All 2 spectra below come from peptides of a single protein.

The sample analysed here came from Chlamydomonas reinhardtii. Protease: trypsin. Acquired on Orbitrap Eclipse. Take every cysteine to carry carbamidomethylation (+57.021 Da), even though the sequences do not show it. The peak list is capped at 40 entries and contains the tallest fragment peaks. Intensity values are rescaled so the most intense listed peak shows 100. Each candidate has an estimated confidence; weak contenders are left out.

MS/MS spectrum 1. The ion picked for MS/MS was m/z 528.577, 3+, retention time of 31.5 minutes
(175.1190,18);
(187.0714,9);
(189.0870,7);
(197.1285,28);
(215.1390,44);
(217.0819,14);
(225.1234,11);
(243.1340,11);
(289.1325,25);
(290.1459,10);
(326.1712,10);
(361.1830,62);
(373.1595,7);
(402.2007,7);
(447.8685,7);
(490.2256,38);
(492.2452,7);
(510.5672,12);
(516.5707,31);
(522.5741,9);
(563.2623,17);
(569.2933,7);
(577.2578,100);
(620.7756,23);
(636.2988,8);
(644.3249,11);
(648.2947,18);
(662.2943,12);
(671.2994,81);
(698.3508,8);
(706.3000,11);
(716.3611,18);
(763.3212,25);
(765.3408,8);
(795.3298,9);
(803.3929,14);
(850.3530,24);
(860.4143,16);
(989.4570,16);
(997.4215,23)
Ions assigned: 175.12 is y1; 290.15 is y2; 361.18 is y3; 490.23 is y4; 577.26 is y5; 289.13 is y5++; 706.30 is y6; 763.32 is y7; 850.35 is y8; 997.42 is y9; 563.26 is y10++; 620.78 is y11++; 671.30 is y12++; 447.87 is y12+++; 243.13 is b2; 373.16 is y7-H2O++; 662.29 is y12-H2O++; 225.12 is b2-H2O; 326.17 is b3-H2O; 569.29 is b5-H2O; 716.36 is b6-H2O; 803.39 is b7-H2O; 402.20 is b7-H2O++; 860.41 is b8-H2O; 989.46 is b9-H2O; 215.14 is a2; 522.57 is prec-H2O+++; 187.07 is internal GE; 189.09 is internal TD-CO; 217.08 is internal TD; 492.25 is internal TDKF
Peptide candidates:
  ELTDKFSGESEADR (confidence 99%)

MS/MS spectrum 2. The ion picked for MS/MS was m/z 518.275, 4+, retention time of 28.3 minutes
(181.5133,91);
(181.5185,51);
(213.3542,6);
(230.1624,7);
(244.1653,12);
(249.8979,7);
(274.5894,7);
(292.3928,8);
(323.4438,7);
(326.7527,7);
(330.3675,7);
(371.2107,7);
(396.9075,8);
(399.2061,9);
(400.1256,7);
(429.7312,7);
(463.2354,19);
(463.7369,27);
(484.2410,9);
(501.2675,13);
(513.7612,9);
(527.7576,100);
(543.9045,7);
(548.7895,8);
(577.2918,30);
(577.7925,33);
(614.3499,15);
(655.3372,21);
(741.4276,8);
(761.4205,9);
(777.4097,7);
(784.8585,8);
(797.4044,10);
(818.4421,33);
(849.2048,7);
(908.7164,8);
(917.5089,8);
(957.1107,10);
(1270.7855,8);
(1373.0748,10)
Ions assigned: 244.17 is y2; 501.27 is y4; 614.35 is y5; 761.42 is y6; 818.44 is y7; 917.51 is y8; 797.40 is b6; 399.21 is b6++; 463.24 is b7++; 527.76 is b8++; 577.29 is b9++; 655.34 is b11++; 484.24 is y4-NH3; 577.79 is b9++ isotope
Peptide candidates:
  RFQHDLQEVVGFLQEPK (confidence 99%)

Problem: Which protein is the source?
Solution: Uncharacterized protein (CHLRE_04g217914v5, A0A2K3DTF4).

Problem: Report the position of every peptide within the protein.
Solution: ELTDKFSGESEADR (690-703), RFQHDLQEVVGFLQEPK (1020-1036).

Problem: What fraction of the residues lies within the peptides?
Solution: The coverage comes to 31 of 1316 residues, or 2%.